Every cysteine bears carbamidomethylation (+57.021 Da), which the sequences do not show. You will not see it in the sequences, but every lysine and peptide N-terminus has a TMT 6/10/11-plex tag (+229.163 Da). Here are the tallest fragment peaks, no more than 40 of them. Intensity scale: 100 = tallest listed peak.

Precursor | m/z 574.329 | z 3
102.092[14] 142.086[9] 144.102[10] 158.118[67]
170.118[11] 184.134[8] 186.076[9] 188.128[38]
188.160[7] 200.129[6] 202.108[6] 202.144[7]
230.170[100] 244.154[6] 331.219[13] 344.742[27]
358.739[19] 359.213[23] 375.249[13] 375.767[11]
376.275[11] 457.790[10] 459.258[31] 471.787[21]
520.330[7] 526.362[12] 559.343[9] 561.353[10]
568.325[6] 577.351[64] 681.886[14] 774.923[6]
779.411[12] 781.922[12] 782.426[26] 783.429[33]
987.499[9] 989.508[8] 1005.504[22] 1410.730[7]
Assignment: EKPESDGGSK
Assignment confidence: 99%
Competing matches: none in contention
Mods: only the fixed ones | Monoisotopic mass: 1719.9612 Da | Intensity explained: 45% | Protein match: Titin (Ttn, A2ASS6) | Residues: 27106-27115 | Taxon: Mus musculus | Precursor neutral mass: 1719.965 Da | Termini: one end was not made by the enzyme | Order not shown by the fragments: P3-E4, S5-D6, G8-S9
Peak assignments:
ion	m/z
y1	376.28
y3	520.33
y4	577.35
y6	779.41
y8	1005.50
y9(2+)	681.89
b1	359.21
b2(2+)	358.74
b4(2+)	471.79
y4-18	559.34
y8-18	987.50
a1	331.22
p-18(3+)	568.33
whole tag	230.17

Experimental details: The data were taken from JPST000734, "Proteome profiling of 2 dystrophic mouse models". Sample species: Mus musculus. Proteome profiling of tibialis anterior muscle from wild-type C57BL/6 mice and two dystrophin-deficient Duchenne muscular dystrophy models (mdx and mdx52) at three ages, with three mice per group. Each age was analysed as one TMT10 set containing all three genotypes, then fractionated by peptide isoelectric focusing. Sample conditions: strain: C57BL/6 background; material: tibialis anterior muscle; health: mixed: healthy and Duchenne muscular dystrophy models; time: 80 weeks of age; multiplexed genotypes: wild type, mdx, mdx52 (3 mice each); fraction: IEF fraction 58. Enzyme: trypsin. The fragmentation method was HCD, and the measurements were made on Q Exactive.